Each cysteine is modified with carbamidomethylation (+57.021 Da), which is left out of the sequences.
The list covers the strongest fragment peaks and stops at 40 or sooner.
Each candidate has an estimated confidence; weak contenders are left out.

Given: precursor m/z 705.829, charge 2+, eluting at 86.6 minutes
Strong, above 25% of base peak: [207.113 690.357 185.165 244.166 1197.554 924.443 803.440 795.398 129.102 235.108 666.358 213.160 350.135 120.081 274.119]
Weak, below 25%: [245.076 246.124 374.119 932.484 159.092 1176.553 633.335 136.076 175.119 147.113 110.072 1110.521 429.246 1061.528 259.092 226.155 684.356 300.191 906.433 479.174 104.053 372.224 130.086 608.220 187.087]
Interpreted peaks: 120.08 = F immonium, 129.10 = y1-H2O+, 130.09 = y1-NH3+, 147.11 = y1+, 207.11 = a2+, 226.16 = y2-H2O+, 235.11 = b2+, 244.17 = y2+, 245.08 = DE internal, 259.09 = EE internal, 350.14 = b3+, 372.22 = y4+, 374.12 = DEE internal, 429.25 = y5+, 479.17 = b4+, 608.22 = b5+, 633.34 = y7+, 690.36 = y8+, 803.44 = y9+, 932.48 = y10+, 1061.53 = y11+, 1176.55 = y12+
Top candidate: SFDEELGGFGGAPK [secure, 99%]
PTMs: none; Elemental formula: C63H91N15O22; Matched intensity: 57%; Backbone bonds with an ion: 10 of 13; Taxon: Nematostella vectensis; Neutral mass: 1409.643 Da; Residues whose order the peaks leave open: S1-F2, G8-F9, G11-A12

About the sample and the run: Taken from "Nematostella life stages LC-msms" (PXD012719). The sample was taken from Nematostella vectensis. Protease used: trypsin. Mass spectrometer: Q Exactive. Fragmentation method: HCD.